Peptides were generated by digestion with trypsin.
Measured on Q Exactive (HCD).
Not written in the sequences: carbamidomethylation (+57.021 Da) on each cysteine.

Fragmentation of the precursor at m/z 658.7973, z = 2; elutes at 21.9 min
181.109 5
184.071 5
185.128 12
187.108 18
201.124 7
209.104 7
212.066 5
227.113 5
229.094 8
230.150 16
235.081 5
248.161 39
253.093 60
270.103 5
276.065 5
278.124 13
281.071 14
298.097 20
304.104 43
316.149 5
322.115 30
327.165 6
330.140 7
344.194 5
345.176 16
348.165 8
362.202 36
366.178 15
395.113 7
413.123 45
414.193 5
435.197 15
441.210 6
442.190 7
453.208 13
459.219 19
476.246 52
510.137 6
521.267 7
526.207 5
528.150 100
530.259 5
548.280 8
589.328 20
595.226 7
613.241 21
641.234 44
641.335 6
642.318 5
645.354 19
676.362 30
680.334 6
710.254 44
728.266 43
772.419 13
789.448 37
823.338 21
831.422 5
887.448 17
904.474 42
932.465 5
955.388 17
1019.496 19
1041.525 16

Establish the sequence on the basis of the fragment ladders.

The precursor ion (m/z 658.7973, charge 2+) has a neutral mass of 1315.580 Da.

y ions, from the C-terminus, starting at water plus a proton (19.018):
y2 248.161: +229.143 = tentatively K + T, order unknown
y3 362.202: +114.041 = N
y4 476.246: +114.044 = N
y5 589.328: +113.082 = L/I
y6 676.362: +87.034 = S
y7 789.448: +113.086 = L/I
y8 904.474: +115.026 = D
y9 1041.525: +137.051 = H
The gap from the last y ion to the whole peptide (MH+) is 275.06, which corresponds to tentatively C(+57.02) + D, order unknown

b ladder, read from the N-terminal end, beginning with a proton (1.007):
b2 276.065: +275.058 = tentatively C(+57.02) + D, order unknown
b3 413.123: +137.058 = H
b4 528.150: +115.027 = D
b5 641.234: +113.084 = L/I
b6 728.266: +87.032 = S
b8 955.388: +227.122 = tentatively A + R, or L/I + N, or Q + V, order unknown
Taking water and the last b ion from MH+ leaves 343.19 = a gap, left open

The steps fix <gap 275.058>HDLSLNN<gap 229.143>, where a mass stands for residues that they leave open. Read L as L or I.

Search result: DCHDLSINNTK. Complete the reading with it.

The gap of 275.058 is DC(+57.02), calculated 275.058.
The gap of 229.143 is TK, calculated 229.143.
The peptide's calculated mass is 1315.583 Da.

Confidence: firm, 99%
Annotation: int. LS = 201.12, int. NN = 229.09, y2-H2O = 230.15, y2 = 248.16, int. HD = 253.09, int. CH-CO = 270.10, b2 = 276.07, int. CH = 298.10, int. DLS = 316.15, int. NNT = 330.14, y3-H2O = 344.19, y3-NH3 = 345.18, y3 = 362.20, int. HDL = 366.18, b3-H2O = 395.11, b3 = 413.12, int. HDLS = 453.21, y4-NH3 = 459.22, y4 = 476.25, b4-H2O = 510.14, y9(2+) = 521.27, int. CHDL = 526.21, b4 = 528.15, y5 = 589.33, a5 = 613.24, b5 = 641.23, y6 = 676.36, b6-H2O = 710.25, b6 = 728.27, y7-NH3 = 772.42, y7 = 789.45, b7-H2O = 823.34, y8-NH3 = 887.45, y8 = 904.47, b8 = 955.39, y9 = 1041.53